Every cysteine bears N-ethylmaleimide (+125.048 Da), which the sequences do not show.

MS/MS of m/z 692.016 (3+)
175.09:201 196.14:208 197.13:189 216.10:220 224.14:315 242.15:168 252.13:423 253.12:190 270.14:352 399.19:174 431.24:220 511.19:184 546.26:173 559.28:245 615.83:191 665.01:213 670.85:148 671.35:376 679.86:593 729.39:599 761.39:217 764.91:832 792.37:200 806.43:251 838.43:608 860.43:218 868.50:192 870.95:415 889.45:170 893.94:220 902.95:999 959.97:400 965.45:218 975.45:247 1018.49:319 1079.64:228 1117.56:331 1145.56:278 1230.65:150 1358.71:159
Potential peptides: none found
Neutral mass: 2073.026 Da

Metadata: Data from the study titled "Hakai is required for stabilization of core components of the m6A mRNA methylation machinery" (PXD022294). The specimen is from Drosophila melanogaster. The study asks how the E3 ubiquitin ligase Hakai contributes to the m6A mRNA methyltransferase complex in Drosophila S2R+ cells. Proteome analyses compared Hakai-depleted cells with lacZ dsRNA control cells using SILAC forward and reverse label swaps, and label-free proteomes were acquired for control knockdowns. Conditions of this sample: strain: S2R+; material: cells; silac mix: Hakai knockdown (heavy) vs lacZ control knockdown (light), forward. Peptides were generated by digestion with trypsin. The fragmentation method was HCD, and the measurements were made on Q Exactive Plus.